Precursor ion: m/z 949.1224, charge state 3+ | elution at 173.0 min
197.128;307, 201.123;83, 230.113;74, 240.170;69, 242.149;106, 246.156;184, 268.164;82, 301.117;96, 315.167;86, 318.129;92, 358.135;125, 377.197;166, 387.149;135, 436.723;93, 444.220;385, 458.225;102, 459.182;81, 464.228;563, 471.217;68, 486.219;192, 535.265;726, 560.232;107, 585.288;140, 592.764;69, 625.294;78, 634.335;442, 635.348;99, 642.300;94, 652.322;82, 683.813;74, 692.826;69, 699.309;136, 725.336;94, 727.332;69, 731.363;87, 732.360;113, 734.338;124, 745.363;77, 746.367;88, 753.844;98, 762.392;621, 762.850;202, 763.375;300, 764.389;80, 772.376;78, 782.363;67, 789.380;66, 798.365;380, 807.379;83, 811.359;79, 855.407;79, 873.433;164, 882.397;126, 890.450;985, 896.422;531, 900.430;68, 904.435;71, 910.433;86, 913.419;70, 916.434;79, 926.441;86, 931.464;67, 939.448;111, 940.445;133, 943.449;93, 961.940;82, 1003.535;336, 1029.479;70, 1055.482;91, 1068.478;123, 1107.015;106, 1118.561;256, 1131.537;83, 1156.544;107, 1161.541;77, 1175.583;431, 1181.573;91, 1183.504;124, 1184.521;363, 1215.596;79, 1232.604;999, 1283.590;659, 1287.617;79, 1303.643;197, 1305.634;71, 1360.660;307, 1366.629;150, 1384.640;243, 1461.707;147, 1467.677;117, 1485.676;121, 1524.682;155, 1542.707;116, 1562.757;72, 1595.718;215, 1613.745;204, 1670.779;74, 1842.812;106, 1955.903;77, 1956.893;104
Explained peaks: 246.16 y2, 377.20 y3, 464.23 y4, 535.27 y5, 634.34 y6, 762.39 y7, 890.45 y8, 1003.54 y9, 1118.56 y10, 1175.58 y11, 1232.60 y12, 1303.64 y13, 652.32 y13++, 1360.66 y14, 1461.71 y15, 731.36 y15++, 1562.76 y16, 1287.62 y25++, 387.15 b4, 486.22 b5, 585.29 b6, 732.36 b7, 789.38 b8, 926.44 b9, 1055.48 b10, 1184.52 b11, 592.76 b11++, 1283.59 b12, 642.30 b12++, 1384.64 b13, 692.83 b13++, 1485.68 b14, 1542.71 b15, 1613.75 b16, 807.38 b16++, 1670.78 b17, 1842.81 b19, 1955.90 b20, 745.36 y7-NH3, 873.43 y8-NH3, 436.72 y8-H2O++, 1366.63 b13-H2O, 683.81 b13-H2O++, 1467.68 b14-H2O, 734.34 b14-H2O++, 762.85 b15-H2O++, 1595.72 b16-H2O, 798.37 b16-H2O++, 458.23 a5, 943.45 precursor-NH3+++, 201.12 int(VT), 230.11 int(TGA), 242.15 int(IQ), 301.12 int(AGGD), 1956.89 b20 isotope
First choice: AAEDVVFGHEEVTTGAGGDIQQVASMAR
Chance of being right: 0.99
Modifications: none; Formula: C119H189N35O44S; Calculated monoisotopic mass: 2844.3348 Da; Share of listed intensity explained: 70%; Backbone bonds with an ion: 24 of 27; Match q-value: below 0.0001; Measured neutral mass: 2844.345 Da

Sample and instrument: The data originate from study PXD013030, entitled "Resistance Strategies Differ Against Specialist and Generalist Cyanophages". Recorded for this sample: organism: Synechococcus; treatment: uninfected. Digestion enzyme: trypsin. Note that the data were acquired on Q Exactive with HCD fragmentation.